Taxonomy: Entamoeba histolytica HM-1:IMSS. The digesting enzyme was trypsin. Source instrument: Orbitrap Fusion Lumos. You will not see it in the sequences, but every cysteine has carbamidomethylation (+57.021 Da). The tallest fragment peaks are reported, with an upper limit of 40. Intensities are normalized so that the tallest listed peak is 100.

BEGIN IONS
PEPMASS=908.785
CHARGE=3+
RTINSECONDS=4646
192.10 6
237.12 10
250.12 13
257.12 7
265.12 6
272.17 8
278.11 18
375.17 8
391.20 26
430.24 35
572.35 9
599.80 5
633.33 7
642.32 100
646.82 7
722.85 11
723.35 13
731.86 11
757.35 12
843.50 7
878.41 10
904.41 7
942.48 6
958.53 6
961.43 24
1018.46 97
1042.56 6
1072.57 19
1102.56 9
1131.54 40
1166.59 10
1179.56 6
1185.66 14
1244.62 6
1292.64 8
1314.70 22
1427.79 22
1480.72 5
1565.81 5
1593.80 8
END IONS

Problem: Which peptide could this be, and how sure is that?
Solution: YTQQGGSRPFGISTLIGGFDPDGTPR
Conf.: 99%

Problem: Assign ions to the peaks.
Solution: 237.12: a2; 257.12: internal QQ; 265.12: b2; 272.17: y2; 375.17: b3-18; 430.24: y4; 642.32: y6; 646.82: b12^2; 731.86: b14-18^2; 757.35: y7; 878.41: b8; 904.41: y8; 961.43: y9; 1018.46: y10; 1102.56: y22^2; 1131.54: y11; 1166.59: y23^2; 1179.56: b11; 1244.62: y12; 1292.64: b12; 1480.72: b14; 1565.81: a15; 1593.80: b15
Probably co-isolated: NYIIELNDSAIGLVQR [z=2] - 278.11: b2; 391.20: b3; 572.35: y5; 633.33: b5; 843.50: y8; 958.53: y9; 1072.57: y10; 1185.66: y11; 1314.70: y12; 1427.79: y13